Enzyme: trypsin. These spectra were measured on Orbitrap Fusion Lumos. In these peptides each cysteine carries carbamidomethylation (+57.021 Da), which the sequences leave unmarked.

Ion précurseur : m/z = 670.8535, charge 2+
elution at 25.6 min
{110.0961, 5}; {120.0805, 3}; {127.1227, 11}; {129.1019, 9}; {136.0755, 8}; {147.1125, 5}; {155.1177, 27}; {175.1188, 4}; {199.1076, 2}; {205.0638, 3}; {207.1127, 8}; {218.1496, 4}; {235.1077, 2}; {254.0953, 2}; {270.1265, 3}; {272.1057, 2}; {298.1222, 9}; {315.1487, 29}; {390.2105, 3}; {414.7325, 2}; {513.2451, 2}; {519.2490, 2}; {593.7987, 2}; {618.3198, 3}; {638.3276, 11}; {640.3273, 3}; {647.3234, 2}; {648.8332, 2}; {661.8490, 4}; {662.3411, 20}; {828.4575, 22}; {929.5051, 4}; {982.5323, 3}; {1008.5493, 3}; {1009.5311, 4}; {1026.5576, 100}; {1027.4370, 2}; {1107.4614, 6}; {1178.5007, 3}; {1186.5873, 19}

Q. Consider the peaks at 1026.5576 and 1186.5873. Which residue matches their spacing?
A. For a gap of 160.0297, the match is cysteine (C) with carbamidomethylation, with residue mass 160.0306.

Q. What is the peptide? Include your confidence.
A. (+26)-KCPTPIVENTR - 85%

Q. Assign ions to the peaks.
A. 127.1227 = a1 | 155.1177 = b1 | 175.1188 = y1 | 199.1076 = int. PT | 298.1222 = b2-NH3 | 315.1487 = b2 | 390.2105 = y3 | 414.7325 = y7^2 | 513.2451 = b4 | 519.2490 = y4 | 593.7987 = y10^2 | 618.3198 = y5 | 661.8490 = prec-H2O^2 | 662.3411 = prec-NH3^2 | 828.4575 = y7 | 929.5051 = y8 | 1008.5493 = y9-H2O | 1009.5311 = y9-NH3 | 1026.5576 = y9 | 1186.5873 = y10

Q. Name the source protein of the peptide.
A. Uncharacterized protein (PIOMA14_I_0061, A0A0S3UGH3), residues 59 to 69 (shared; other genes: 11).